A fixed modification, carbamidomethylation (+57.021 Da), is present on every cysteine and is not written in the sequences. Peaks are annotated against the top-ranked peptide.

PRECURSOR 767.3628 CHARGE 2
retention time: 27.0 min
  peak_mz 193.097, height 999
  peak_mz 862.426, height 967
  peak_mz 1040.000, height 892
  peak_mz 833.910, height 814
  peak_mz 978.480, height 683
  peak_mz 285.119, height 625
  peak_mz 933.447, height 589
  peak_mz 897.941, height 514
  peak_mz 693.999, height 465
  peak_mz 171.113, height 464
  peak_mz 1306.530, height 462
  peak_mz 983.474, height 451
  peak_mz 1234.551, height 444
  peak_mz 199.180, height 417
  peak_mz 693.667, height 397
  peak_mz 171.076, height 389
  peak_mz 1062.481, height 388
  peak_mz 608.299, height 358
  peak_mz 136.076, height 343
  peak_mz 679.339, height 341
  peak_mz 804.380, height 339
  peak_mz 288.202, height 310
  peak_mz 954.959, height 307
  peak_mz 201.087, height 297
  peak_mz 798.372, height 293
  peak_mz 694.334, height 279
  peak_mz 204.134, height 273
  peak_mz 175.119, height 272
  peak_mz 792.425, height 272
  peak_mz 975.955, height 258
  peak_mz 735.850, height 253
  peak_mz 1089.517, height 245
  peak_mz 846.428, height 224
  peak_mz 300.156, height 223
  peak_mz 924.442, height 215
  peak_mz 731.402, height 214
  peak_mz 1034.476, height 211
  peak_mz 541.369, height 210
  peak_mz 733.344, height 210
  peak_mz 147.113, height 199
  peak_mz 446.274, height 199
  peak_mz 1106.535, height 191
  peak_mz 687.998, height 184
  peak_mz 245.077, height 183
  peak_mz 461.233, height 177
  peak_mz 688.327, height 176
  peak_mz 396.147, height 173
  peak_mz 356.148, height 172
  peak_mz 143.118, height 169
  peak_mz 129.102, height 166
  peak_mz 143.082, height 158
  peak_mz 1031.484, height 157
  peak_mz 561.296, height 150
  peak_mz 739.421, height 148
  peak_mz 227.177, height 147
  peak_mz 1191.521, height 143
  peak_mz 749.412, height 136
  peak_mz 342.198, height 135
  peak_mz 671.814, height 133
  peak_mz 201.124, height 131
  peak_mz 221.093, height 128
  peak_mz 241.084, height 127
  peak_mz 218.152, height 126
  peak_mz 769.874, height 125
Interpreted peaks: 175.119 y1, 288.202 y2, 446.274 y4, 561.296 y5, 731.402 y7, 846.428 y8, 1234.551 y12, 300.156 b3
Putative peptide: ADLGDESDAVDTGIR (0.90)
Mods: none; Chemical formula: C61H100N18O28; Calculated mass: 1532.6954 Da; Cleavages seen: 7 of 14; Protein: DNA fragmentation factor subunit alpha (DFFA, Q0VC37); Species: Bos taurus; Observed mass: 1532.711 Da; Stretches of unproven order: A1-L3, G4-S7, A9-V10, T12-G13

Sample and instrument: Sample species: Bos taurus. Protease: trypsin. Setup: Q Exactive HF, HCD.